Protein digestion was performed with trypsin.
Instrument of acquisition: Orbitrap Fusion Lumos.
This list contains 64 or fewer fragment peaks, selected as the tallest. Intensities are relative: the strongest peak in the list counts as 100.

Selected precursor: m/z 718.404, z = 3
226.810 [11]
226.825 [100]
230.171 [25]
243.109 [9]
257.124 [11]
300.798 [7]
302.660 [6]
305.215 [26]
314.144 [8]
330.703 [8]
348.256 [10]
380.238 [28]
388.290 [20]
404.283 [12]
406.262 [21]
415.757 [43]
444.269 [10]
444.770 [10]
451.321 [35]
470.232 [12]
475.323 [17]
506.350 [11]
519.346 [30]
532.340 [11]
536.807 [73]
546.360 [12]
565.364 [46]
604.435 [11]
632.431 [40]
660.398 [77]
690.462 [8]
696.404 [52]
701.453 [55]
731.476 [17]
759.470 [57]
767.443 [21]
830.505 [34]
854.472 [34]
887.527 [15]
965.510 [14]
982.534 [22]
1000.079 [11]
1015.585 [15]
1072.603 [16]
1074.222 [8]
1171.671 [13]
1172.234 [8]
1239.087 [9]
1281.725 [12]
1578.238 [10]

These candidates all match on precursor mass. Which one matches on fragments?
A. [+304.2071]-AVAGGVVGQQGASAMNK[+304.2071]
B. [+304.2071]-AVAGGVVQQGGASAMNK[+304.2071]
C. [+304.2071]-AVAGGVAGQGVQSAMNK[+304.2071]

Choose C, [+304.2071]-AVAGGVAGQGVQSAMNK[+304.2071]. Match counts for b and y ions: 11 for A, 11 for B and 15 for C.

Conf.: 0.99
Labelled peaks: 451.321 (y1), 565.364 (y2), 696.404 (y3), 767.443 (y4), 854.472 (y5), 982.534 (y6), 475.323 (b2), 546.360 (b3), 660.398 (b5), 759.470 (b6), 830.505 (b7), 887.527 (b8), 1015.585 (b9), 1072.603 (b10), 1171.671 (b11), 965.510 (y6-NH3), 1281.725 (b12-H2O), 348.256 (a1), 731.476 (a6), 243.109 (internal-GQG), 257.124 (internal-AGQ), 314.144 (internal-AGQG), 305.215 (cleaved tag)